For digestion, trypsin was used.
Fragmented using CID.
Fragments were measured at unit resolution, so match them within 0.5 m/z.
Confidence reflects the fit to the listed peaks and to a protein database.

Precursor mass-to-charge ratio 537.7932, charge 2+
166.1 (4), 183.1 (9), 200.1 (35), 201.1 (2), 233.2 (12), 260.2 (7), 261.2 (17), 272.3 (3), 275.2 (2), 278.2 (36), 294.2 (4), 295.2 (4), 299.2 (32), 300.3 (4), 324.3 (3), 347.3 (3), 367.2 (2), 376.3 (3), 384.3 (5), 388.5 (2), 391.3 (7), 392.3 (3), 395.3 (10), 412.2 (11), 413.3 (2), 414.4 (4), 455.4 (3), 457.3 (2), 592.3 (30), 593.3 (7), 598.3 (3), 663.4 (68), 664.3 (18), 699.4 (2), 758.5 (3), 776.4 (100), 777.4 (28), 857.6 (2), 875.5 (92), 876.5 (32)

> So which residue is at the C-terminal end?
Lysine, i.e. K.

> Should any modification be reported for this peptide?
Modifications to report: none.

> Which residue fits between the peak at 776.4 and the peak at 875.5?
Taking the difference yields 99.1, in agreement with valine (V), residue mass 99.1.

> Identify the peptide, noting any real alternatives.
AQVLADTTAGK
Posterior probability: 99%
Alternatives: nothing close

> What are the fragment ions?
183.1 b2-17 | 200.1 b2 | 275.2 y3 | 299.2 b3 | 376.3 y4 | 384.3 a4 | 395.3 b4-17 | 412.2 b4 | 413.3 b4 13C | 455.4 a5 | 592.3 y6 | 593.3 y6 13C | 598.3 b6 | 663.4 y7 | 664.3 y7 13C | 699.4 b7 | 758.5 y8-18 | 776.4 y8 | 777.4 y8 13C | 857.6 y9-18 | 875.5 y9 | 876.5 y9 13C

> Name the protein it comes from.
Transketolase (B9G79_02120, A0A1Z3N4N1, Bdellovibrio bacteriovorus), residues 537 to 547.

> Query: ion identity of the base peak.
At m/z 776.4: y8, corresponding to the last 8 residues (LADTTAGK), charge 1+.

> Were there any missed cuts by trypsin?
It has none.